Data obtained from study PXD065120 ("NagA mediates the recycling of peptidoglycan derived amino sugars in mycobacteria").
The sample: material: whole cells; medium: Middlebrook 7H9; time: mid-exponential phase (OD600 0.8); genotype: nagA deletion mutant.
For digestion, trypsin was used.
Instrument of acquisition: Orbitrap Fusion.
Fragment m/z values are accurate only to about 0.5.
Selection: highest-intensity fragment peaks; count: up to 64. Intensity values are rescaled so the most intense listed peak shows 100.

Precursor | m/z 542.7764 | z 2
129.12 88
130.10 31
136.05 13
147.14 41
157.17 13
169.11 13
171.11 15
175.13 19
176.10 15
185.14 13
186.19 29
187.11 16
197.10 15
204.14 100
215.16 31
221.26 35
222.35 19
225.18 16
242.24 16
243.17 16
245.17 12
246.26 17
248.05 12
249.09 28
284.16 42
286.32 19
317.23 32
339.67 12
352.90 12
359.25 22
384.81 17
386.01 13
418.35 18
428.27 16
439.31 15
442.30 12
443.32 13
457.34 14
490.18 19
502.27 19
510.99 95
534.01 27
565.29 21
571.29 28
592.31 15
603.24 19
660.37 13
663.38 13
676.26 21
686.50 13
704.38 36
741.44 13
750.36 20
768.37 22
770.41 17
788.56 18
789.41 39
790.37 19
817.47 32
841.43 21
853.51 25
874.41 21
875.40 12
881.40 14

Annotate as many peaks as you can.
y1 +K at 147.14, y2 +G at 204.14, y3 +L at 317.23, y4 +T at 418.35, y5 +F at 565.29, b6 at 768.37, b7 +L at 881.40, b4-H2O at 502.27, b6-H2O at 750.36, a1 or y1-H2O at 129.12, precursor-H2O++ at 534.01

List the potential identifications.
RM[Oxidation]SEFTLGK
Confidence: 0.99
Next best: n/a

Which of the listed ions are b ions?
b6 and b7.

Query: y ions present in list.
y1, y2, y3, y4 and y5.

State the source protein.
Succinate semialdehyde dehydrogenase (MSMEI_5386, I7G7Z8), residues 312 to 320.

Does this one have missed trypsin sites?
1 left uncut: after R1.